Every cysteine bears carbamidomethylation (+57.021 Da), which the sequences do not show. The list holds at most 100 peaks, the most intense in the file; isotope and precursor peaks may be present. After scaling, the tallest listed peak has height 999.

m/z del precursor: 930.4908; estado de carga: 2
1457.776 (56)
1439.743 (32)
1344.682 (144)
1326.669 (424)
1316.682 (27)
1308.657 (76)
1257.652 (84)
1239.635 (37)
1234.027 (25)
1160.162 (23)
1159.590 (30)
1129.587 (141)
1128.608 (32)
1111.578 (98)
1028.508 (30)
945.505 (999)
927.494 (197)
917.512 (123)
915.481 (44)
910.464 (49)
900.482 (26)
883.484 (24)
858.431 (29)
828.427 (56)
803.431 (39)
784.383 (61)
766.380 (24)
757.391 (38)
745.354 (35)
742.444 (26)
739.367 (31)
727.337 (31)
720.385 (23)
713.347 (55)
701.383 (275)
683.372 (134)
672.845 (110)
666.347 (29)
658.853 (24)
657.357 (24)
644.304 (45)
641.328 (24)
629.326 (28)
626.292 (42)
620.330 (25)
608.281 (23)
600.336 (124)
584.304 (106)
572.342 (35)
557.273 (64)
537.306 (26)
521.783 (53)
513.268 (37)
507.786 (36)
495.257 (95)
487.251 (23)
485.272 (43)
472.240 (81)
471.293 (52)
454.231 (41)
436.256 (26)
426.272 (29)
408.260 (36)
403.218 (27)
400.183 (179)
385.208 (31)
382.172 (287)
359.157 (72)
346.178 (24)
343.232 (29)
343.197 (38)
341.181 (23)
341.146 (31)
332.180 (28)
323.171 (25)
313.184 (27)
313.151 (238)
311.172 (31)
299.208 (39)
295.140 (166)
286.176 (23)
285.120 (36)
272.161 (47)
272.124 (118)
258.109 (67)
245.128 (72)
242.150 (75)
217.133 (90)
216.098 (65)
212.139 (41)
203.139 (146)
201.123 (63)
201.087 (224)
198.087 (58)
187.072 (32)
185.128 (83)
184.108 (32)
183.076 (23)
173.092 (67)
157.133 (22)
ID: KTIQETPFPSQSIAEAL
How sure: high
Other possibilities: none found
Precursor mass error: -0.3 ppm
Bonds covered: 12 of 16
Source protein: Vitellogenin-2 (vit-2, P05690)
Residues: 424-440
Organism: Caenorhabditis elegans
Peak labels: y2 = 203.14, y3 = 332.18, y4 = 403.22, y9 = 915.48, y11 = 1159.59, b3 = 343.23, b4 = 471.29, b5 = 600.34, b6 = 701.38, b8 = 945.51, b9++ = 521.78, b10 = 1129.59, b11 = 1257.65, b11++ = 629.33, b12 = 1344.68, b12++ = 672.85, b13 = 1457.78, y2-H2O = 185.13, y4-H2O = 385.21, b2-H2O = 212.14, b6-H2O = 683.37, b8-H2O = 927.49, b9-NH3++ = 513.27, b10-H2O = 1111.58, b11-H2O = 1239.64, b11-H2O++ = 620.33, b12-H2O = 1326.67, b13-H2O = 1439.74, b13-H2O++ = 720.39, a5 = 572.34, a8 = 917.51, a12 = 1316.68, internal AE-CO = 173.09, internal AE-H2O = 183.08, internal SQ-H2O = 198.09, internal AE = 201.09, internal SI = 201.12, internal SQ = 216.10, internal PF-CO = 217.13, internal IQ = 242.15, internal PF = 245.13, internal QE = 258.11, internal AEA = 272.12, internal SIA = 272.16, internal PSQ-H2O = 295.14, internal PSQ = 313.15, internal QET-H2O = 341.15, internal TIQ = 343.20, internal TPF = 346.18, internal QET = 359.16, internal PSQS = 400.18, internal TIQE = 472.24, internal PFPSQ = 557.27, internal PSQSIA = 584.30, internal PFPSQS = 644.30

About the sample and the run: The sample was sourced from Caenorhabditis elegans. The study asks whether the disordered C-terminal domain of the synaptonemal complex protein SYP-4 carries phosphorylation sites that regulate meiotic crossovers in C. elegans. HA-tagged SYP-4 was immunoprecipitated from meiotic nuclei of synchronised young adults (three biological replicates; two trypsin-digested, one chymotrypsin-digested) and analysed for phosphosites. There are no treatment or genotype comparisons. Sample conditions: strain: syp-4::ha(ie29); gfp::cosa-1(meIs8); genotype: HA-tagged SYP-4, GFP-tagged COSA-1; material: meiotic nuclei from germline; time: young adult (48 hours after L1); medium: peptone-enriched nematode growth medium with E. coli OP50; treatment: bait: anti-HA antibody (SYP-4::HA); extract: anti-HA immunoprecipitation, in-gel digestion. Digest: chymotrypsin.